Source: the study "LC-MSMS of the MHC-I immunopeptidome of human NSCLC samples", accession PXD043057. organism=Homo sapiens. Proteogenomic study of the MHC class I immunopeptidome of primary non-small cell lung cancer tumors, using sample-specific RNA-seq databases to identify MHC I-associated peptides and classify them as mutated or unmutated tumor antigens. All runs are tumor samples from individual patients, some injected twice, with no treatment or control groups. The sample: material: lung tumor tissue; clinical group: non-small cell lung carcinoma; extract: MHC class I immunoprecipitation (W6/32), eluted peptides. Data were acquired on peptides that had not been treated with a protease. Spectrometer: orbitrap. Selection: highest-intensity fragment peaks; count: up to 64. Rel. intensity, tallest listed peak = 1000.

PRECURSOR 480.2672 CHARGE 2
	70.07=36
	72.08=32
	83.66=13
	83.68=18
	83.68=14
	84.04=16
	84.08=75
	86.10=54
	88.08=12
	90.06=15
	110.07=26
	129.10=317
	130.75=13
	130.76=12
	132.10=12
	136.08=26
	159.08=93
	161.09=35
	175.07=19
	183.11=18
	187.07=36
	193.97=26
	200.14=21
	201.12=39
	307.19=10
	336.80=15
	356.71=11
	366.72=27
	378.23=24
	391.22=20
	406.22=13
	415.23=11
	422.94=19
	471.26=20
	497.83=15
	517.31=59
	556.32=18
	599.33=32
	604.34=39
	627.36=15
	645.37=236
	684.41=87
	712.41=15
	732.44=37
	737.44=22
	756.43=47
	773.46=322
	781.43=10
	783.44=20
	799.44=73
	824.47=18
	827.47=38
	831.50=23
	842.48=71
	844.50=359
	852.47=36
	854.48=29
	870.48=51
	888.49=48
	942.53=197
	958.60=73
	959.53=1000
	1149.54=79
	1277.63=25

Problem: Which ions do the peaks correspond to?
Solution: y_1 +A = 90.06, y_2 +A = 161.09, y_5 +RLS = 517.31, y_6 +Q = 645.37, y_7 +K = 773.46, y_8 +A = 844.50, b_2 +DA = 187.07, b_5 +KQR = 599.33, b_6 +L = 712.41, b_6++ = 356.71, b_7 +S = 799.44, b_8 +A = 870.48, y_6-H2O = 627.36, y_7-NH3 = 756.43, y_7-H2O++ = 378.23, y_8-NH3 = 827.47, b_7-H2O = 781.43, b_7-H2O++ = 391.22, b_8-H2O = 852.47, a_2 = 159.08, a_6 = 684.41, a_8 = 842.48, p-H2O++ = 471.26, p = 959.53, immonium Q-NH3 = 84.04, immonium K-NH3 = 84.08, immonium L/I = 86.10

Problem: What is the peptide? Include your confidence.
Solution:
1. DAKQRLSAA, 99%

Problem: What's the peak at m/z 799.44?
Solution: What appears at m/z 799.44 is b_7, namely the first 7 residues (DAKQRLS), charge 1+.

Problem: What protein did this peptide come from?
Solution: MAP kinase-interacting serine/threonine-protein kinase 2 (MKNK2, Q9HBH9), residues 352 to 360 (other genes whose proteins hold it: 1).

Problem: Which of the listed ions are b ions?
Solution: b2, b5, b6, b7 and b8.

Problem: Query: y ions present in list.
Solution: y1, y2, y5, y6, y7 and y8.